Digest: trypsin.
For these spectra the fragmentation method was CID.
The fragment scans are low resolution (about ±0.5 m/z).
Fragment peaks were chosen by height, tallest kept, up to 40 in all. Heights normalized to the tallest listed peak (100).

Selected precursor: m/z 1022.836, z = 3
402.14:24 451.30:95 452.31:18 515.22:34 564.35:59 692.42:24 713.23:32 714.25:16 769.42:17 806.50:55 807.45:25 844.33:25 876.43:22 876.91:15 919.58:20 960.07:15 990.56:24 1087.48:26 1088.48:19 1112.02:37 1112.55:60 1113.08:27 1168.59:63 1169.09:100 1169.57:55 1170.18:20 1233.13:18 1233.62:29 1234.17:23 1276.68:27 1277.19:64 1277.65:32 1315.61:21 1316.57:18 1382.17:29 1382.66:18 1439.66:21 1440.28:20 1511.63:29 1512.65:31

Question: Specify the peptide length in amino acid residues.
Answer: Its length is 24 residues.

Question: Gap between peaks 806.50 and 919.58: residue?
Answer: Observed difference: 113.08. Matching residue: leucine or isoleucine (L/I). Residue mass: 113.08.

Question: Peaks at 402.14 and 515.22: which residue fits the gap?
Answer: The difference is 113.08, which corresponds to leucine or isoleucine (L/I), residue mass 113.08.

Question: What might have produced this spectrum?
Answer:
1. [+42.0106]-M[+15.9949]DPLSELQDDLTLDDTSEALNQLK[+304.2071] (confidence 0.99)

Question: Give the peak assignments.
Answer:
- 451.30: y(1)
- 564.35: y(2)
- 692.42: y(3)
- 806.50: y(4)
- 919.58: y(5)
- 990.56: y(6)
- 769.42: y(11)++
- 876.43: y(13)++
- 1112.55: y(17)++
- 1169.09: y(18)++
- 1233.62: y(19)++
- 1276.68: y(20)++
- 1382.17: y(22)++
- 1439.66: y(23)++
- 402.14: b(3)
- 515.22: b(4)
- 844.33: b(7)
- 1087.48: b(9)
- 1315.61: b(11)
- 713.23: b(6)-H2O
- 1511.63: b(13)-H2O
- 452.31: y(1) isotope
- 714.25: b(6)-H2O isotope
- 807.45: y(4) isotope
- 1088.48: b(9) isotope
- 1316.57: b(11) isotope

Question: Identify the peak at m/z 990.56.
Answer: m/z 990.56 = y(6); the last 6 residues (ALNQLK), charge 1+.

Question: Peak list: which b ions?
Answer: b3, b4, b7, b9 and b11.

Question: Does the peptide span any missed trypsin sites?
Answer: No site was missed.

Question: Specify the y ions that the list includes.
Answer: y1, y2, y3, y4, y5, y6, y11, y13, y17, y18, y19, y20, y22 and y23.